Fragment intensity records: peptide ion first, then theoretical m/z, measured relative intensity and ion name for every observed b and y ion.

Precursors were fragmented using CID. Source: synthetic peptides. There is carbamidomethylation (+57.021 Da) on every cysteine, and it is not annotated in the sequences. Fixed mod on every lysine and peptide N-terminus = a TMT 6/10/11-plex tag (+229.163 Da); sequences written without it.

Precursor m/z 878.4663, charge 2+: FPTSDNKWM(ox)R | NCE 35
377.239 50% "b1"
690.351 17% "y9^2+"
777.398 100% "b5"
979.534 50% "y5"
1379.694 50% "y9"

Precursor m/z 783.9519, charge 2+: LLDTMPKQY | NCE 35
343.254 21% "b1"
456.338 16% "b2"
556.286 2% "y7^2+"
571.365 100% "b3"
629.386 23% "b7^2+"
667.398 3% "y3"
672.413 24% "b4"
693.415 94% "b8^2+"
764.450 61% "y4"
803.453 26% "b5"
895.491 15% "y5"
900.506 1% "b6"
996.539 74% "y6"
1111.566 22% "y7"
1224.650 23% "y8"

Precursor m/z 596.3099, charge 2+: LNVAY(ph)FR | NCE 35
175.119 1% "y1"
322.187 1% "y2"
343.254 6% "b1"
457.297 6% "b2"
556.366 100% "b3"
565.217 3% "y3"
627.403 11% "b4"
636.254 6% "y4"
735.323 5% "y5"
849.365 11% "y6"
870.432 9% "b5"
1017.501 7% "b6"

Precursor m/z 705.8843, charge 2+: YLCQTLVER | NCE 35
304.162 6% "y2"
373.214 1% "y6^2+"
393.234 48% "b1"
403.230 6% "y3"
453.229 2% "y7^2+"
506.318 40% "b2"
516.314 10% "y4"
617.362 14% "y5"
666.348 26% "b3"
745.420 19% "y6"
794.407 25% "b4"
895.455 46% "b5"
905.451 67% "y7"
1008.539 59% "b6"
1018.535 100% "y8"
1107.607 57% "b7"
1236.650 88% "b8"

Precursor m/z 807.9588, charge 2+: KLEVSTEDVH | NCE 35
255.145 2% "y2"
558.855 2% "b6^2+"
587.428 4% "b1"
600.262 1% "y5"
623.376 4% "b7^2+"
680.890 100% "b8^2+"
687.294 2% "y6"
700.512 3% "b2"
730.424 57% "b9^2+"
786.363 15% "y7"
829.555 4% "b3"
915.405 2% "y8"
928.623 6% "b4"
1015.655 2% "b5"
1028.490 3% "y9"
1245.745 3% "b7"
1360.772 13% "b8"
1459.841 21% "b9"

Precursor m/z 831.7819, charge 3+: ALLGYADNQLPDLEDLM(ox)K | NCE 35
301.207 2% "b1"
376.276 28% "y1"
414.291 5% "b2"
440.736 1% "y5^2+"
497.278 3% "y6^2+"
523.311 26% "y2"
527.375 9% "b3"
554.792 2% "y7^2+"
584.397 6% "b4"
603.318 100% "y8^2+"
636.395 20% "y3"
659.860 17% "y9^2+"
723.889 3% "y10^2+"
747.460 22% "b5"
751.422 24% "y4"
780.911 10% "y11^2+"
818.497 17% "b6"
838.424 1% "y12^2+"
873.943 3% "y13^2+"
880.465 22% "y5"
933.524 10% "b7"
955.474 1% "y14^2+"
983.985 3% "y15^2+"
993.549 8% "y6"
1047.567 4% "b8"
1097.069 2% "y17^2+"
1108.576 3% "y7"
1175.626 18% "b9"
1205.629 72% "y8"
1288.710 47% "b10"
1318.713 5% "y9"
1613.874 2% "b13"

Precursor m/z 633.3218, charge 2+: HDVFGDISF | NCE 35
253.118 13% "y2"
364.700 1% "b4^2+"
366.202 2% "y3"
367.229 1% "b1"
393.211 2% "b5^2+"
450.724 100% "b6^2+"
482.256 3% "b2"
507.266 53% "b7^2+"
538.251 2% "y5"
550.782 75% "b8^2+"
581.324 18% "b3"
685.319 7% "y6"
728.393 10% "b4"
784.388 2% "y7"
785.414 4% "b5"
899.415 1% "y8"
900.441 31% "b6"
1013.525 32% "b7"
1100.557 1% "b8"

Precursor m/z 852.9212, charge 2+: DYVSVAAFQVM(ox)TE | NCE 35
249.108 5% "y2"
345.197 26% "b1"
396.144 21% "y3"
495.212 14% "y4"
508.260 5% "b2"
607.329 55% "b3"
623.271 52% "y5"
694.361 14% "b4"
770.339 79% "y6"
793.429 100% "b5"
841.376 31% "y7"
864.466 42% "b6"
912.413 74% "y8"
935.504 86% "b7"
1011.482 11% "y9"
1082.572 100% "b8"
1098.514 45% "y10"
1197.582 2% "y11"
1210.631 54% "b9"
1309.699 62% "b10"
1360.645 5% "y12"
1456.734 10% "b11"

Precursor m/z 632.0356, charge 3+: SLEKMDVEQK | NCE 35
317.202 1% "b1"
376.276 5% "y1"
430.286 1% "b2"
458.797 3% "b4^2+"
504.334 7% "y2"
524.317 3% "b5^2+"
559.329 4% "b3"
581.831 100% "b6^2+"
668.389 7% "y7^2+"
695.886 11% "b8^2+"
732.445 32% "y4"
759.916 5% "b9^2+"
789.452 4% "y9^2+"
847.472 2% "y5"

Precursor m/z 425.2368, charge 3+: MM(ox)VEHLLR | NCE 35
175.119 20% "y1"
269.677 70% "y4^2+"
288.203 30% "y2"
401.287 70% "y3"
437.212 50% "b5^2+"
493.754 20% "b6^2+"
508.246 30% "b2"
538.346 100% "y4"
550.296 30% "b7^2+"
607.315 40% "b3"
667.389 20% "y5"
736.357 20% "b4"